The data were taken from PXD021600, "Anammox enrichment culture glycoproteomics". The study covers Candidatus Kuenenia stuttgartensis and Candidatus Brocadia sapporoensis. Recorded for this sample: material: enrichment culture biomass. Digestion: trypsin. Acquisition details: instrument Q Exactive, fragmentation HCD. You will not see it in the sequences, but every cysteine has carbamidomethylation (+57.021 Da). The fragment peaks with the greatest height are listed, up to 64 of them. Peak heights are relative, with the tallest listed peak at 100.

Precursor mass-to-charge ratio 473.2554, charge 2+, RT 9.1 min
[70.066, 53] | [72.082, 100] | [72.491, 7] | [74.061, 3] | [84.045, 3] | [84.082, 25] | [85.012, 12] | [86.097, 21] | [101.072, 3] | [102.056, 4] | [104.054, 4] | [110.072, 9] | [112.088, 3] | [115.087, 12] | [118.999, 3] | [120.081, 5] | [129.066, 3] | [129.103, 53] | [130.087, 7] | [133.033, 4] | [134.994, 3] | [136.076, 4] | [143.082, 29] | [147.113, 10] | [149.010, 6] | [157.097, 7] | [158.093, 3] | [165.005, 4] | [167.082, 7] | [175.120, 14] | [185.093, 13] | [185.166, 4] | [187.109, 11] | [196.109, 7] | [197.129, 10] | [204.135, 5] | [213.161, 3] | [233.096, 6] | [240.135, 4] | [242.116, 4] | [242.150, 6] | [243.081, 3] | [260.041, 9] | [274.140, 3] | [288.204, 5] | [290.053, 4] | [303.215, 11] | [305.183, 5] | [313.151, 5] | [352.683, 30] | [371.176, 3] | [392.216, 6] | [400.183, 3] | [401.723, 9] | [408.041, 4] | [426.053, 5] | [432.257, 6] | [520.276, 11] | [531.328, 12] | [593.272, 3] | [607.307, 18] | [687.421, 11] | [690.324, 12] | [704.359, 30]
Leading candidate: AAVPSGASTGK [confident, 99%]
Mass error: +3.7 ppm; Cleavages seen: 8 of 10; Neutral mass: 944.496 Da
Fragment assignments: 70.066 [imm(P)], 72.082 [imm(V)], 74.061 [imm(T)], 84.082 [imm(K-NH3)], 101.072 [GA-CO internal], 115.087 [a2+], 129.066 [GA internal], 129.103 [y1-H2O+], 130.087 [y1-NH3+], 143.082 [b2+], 147.113 [y1+], 157.097 [PS-CO internal], 167.082 [PS-H2O internal], 185.093 [PS internal], 187.109 [y2-NH3+], 197.129 [VP internal], 204.135 [y2+], 242.116 [PSG internal], 242.150 [b3+], 305.183 [y3+], 313.151 [PSGA internal], 352.683 [y8++], 392.216 [y4+], 400.183 [PSGAS internal], 520.276 [y6+], 607.307 [y7+], 704.359 [y8+]